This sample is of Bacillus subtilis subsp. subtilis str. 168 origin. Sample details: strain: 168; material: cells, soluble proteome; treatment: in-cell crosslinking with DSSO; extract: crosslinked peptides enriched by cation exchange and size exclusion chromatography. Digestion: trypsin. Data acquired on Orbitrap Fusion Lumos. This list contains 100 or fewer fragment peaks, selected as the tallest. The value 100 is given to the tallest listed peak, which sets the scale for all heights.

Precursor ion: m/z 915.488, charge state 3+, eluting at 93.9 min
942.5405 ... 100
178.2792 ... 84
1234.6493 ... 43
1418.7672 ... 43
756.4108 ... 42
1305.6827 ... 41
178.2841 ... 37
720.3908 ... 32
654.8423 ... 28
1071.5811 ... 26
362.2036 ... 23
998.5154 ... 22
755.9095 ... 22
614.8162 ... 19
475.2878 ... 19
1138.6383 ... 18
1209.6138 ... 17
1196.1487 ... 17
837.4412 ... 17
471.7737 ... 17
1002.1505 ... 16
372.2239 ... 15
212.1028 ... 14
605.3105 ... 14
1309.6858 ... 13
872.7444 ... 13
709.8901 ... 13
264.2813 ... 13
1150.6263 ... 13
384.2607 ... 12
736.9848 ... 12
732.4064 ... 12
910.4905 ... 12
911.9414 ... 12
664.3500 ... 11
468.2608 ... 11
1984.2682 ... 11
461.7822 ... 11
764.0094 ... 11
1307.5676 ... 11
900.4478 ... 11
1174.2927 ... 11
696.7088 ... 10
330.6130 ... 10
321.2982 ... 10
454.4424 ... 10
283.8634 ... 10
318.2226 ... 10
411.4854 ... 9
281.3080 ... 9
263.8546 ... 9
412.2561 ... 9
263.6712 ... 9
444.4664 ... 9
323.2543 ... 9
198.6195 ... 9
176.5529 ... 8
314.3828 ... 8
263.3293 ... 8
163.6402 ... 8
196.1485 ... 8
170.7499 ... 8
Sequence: ALAGLSEEQVAASVIAYEPIWAIGTGK (90%)
Modifications: none
Formula: C125H198N30O39
Protein's organism: Bacillus subtilis
Peak identities: y(4) at 362.2036, y(5) +I at 475.2878, y(7) +WA at 732.4064, y(9) +PI at 942.5405, y(9)(2+) at 471.7737, y(10) +E at 1071.5811, y(11) +Y at 1234.6493, y(12) +A at 1305.6827, y(13) +I at 1418.7672, y(13)(2+) at 709.8901, b(10) at 998.5154, b(13)-H2O at 1209.6138, PIWA internal at 468.2608